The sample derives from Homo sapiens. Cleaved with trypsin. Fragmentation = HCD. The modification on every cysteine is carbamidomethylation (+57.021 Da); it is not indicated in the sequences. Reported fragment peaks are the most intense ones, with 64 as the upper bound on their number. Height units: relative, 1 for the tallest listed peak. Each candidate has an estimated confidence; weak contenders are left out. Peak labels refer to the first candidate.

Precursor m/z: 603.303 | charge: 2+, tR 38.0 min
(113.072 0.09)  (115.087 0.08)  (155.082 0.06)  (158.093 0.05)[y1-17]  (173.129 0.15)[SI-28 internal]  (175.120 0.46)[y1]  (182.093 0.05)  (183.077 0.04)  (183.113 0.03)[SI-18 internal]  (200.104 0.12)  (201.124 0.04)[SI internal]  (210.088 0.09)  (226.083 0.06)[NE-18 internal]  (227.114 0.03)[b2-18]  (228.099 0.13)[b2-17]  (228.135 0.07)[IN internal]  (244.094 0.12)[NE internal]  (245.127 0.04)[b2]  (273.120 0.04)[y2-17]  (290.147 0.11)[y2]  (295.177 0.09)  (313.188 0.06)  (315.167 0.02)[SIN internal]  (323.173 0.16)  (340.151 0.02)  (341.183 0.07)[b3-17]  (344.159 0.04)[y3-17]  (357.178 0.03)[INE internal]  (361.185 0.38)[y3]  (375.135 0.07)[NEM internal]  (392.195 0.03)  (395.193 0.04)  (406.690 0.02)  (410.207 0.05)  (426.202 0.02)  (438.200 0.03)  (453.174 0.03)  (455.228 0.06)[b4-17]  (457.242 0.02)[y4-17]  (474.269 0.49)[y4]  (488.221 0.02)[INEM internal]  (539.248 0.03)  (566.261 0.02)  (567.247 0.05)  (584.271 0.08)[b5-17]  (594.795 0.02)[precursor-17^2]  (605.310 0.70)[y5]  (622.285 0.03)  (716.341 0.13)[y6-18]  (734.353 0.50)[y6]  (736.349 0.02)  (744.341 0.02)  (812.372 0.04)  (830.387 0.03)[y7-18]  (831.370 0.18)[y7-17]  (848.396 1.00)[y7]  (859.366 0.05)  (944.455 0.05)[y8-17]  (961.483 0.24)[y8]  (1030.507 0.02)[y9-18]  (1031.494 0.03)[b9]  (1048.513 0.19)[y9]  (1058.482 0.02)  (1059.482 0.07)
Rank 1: R[Deamidated]SINEMLADR (0.99)
Elemental formula: C48H84N16O18S
Calculated monoisotopic mass: 1204.5870 Da
Matched intensity: 80%
Bonds covered: 9 of 9
Organism: Homo sapiens
Order taken from the database: none